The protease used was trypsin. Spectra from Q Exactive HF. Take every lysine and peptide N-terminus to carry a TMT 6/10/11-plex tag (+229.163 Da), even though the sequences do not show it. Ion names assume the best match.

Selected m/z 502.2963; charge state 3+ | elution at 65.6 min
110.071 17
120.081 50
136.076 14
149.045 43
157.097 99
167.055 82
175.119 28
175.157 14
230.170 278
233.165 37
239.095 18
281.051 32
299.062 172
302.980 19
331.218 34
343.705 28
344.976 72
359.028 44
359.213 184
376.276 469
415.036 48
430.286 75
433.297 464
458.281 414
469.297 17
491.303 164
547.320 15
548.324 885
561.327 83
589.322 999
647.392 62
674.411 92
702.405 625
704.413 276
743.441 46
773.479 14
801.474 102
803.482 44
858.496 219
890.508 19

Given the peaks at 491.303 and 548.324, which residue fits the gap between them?
The gap is 57.021, which matches glycine (G), residue mass 57.021.

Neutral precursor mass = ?
1503.867 Da [(m/z − 1.00728) × 3].

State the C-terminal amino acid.
The residue is lysine (K).

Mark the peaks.
376.276 -> y1+ | 491.303 -> y2+ | 548.324 -> y3+ | 647.392 -> y4+ | 704.413 -> y5+ | 803.482 -> y6+ | 359.213 -> b1+ | 458.281 -> b2+ | 589.322 -> b3+ | 702.405 -> b4+ | 801.474 -> b5+ | 858.496 -> b6+ | 343.705 -> y5-H2O++ | 331.218 -> a1+ | 430.286 -> a2+ | 561.327 -> a3+ | 674.411 -> a4+ | 773.479 -> a5+ | 157.097 -> VG internal | 230.170 -> intact tag

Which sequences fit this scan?
EVMIVGVGDK
Estimated probability: 0.99

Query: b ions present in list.
b1, b2, b3, b4, b5 and b6.

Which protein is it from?
ATP synthase subunit gamma (ATP5F1C, A0A3Q2HP00), residues 167 to 176; the same sequence is also encoded elsewhere (other genes: 1).

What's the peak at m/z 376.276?
m/z 376.276 represents y1+, namely the last residue (K), charge 1+.

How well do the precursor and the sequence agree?
The mass error is -4.4 ppm, as the calculated m/z is 502.2985.